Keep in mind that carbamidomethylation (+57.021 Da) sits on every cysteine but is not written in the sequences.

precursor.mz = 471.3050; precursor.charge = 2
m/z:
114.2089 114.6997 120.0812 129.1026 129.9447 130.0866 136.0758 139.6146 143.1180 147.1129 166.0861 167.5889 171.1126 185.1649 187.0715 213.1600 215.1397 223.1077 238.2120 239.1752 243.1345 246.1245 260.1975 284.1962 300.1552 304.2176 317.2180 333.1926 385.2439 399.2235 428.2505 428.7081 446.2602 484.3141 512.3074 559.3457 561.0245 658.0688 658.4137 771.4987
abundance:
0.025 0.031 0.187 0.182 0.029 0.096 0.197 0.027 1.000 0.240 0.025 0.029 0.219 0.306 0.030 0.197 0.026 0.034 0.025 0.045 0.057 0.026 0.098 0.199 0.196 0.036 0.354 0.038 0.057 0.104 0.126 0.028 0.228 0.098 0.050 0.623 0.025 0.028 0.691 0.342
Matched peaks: 147.1129 [y1]; 260.1975 [y2]; 317.2180 [y3]; 446.2602 [y4]; 559.3457 [y5]; 658.4137 [y6]; 771.4987 [y7]; 171.1126 [b2]; 284.1962 [b3]; 129.1026 [y1-H2O]; 130.0866 [y1-NH3]; 428.2505 [y4-H2O]; 143.1180 [a2]; 185.1649 [internal IV-CO]; 187.0715 [internal EG]; 213.1600 [internal IV]; 215.1397 [internal LE-CO]; 243.1345 [internal LE]; 300.1552 [internal LEG]; 399.2235 [internal VLEG]
Best hit: GLIVLEGLK - 0.99
Mods: none | Formula: C44H80N10O12 | Precursor error: -0.3 ppm | Matched intensity: 84% | Cleavages seen: 7 of 8 | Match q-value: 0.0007 | Protein match: SUMO-activating enzyme subunit 2 (UBA2, Q9UBT2) | Residues: 396-404 | Taxon: Homo sapiens | Observed mass: 940.595 Da | Order taken from the database: G1-L2

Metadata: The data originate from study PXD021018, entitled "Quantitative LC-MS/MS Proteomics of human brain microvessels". The origin of the sample is Homo sapiens. Label-free quantitative proteomics of microvessels isolated from human brain samples to measure drug-metabolizing enzymes, transporters and other proteins for use in physiologically based pharmacokinetic models. The samples are individual donor brains. Sample conditions: material: brain microvessels; extract: tryptic peptides (FASP). The protein sample was treated with trypsin for digestion. Setup: Q Exactive HF, HCD.